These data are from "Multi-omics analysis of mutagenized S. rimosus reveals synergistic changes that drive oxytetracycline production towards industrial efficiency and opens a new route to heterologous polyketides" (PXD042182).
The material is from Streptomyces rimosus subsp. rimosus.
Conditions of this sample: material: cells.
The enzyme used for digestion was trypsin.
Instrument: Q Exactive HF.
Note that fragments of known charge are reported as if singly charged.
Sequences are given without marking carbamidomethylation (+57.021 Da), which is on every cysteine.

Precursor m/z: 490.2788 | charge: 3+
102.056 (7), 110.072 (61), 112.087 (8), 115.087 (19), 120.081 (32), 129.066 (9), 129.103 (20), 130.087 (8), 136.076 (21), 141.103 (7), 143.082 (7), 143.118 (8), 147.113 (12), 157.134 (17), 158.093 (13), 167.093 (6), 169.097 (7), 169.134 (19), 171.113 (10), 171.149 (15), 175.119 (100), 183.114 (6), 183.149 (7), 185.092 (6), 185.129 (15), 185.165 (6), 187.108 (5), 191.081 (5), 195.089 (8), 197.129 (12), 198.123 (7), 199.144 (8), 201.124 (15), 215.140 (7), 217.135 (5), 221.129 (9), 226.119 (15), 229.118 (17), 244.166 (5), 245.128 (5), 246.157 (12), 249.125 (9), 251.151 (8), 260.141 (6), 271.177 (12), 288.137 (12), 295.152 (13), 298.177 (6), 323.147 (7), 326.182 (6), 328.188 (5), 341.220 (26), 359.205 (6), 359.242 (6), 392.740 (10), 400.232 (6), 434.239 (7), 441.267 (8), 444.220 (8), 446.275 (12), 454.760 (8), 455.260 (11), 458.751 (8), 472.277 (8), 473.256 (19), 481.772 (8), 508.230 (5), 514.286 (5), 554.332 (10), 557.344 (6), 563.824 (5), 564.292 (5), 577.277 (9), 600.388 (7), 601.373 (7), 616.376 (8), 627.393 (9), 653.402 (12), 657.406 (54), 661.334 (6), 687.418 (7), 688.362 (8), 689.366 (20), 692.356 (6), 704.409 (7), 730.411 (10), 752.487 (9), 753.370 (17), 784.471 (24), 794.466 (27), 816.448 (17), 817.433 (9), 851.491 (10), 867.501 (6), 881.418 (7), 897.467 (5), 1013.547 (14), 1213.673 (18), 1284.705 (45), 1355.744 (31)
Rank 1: IAASLTAAGLRPGDR
Match confidence: 99%
Precursor mass error: -0.8 ppm
From protein: Gramicidin S synthase 2 (grsB, A0ABY3ZD01)
Organism: Streptomyces rimosus
Observed mass: 1467.815 Da
Explained peaks: y1 at 175.119, y13 at 1284.705, y14 at 1355.744, y12 at 1213.673, a2 at 157.134, b2 at 185.129, y10 at 1013.547, y1-NH3 at 158.093, b10-H2O at 851.491, immonium R-NH3 at 112.087, y4 at 444.220, y11 2+ at 563.824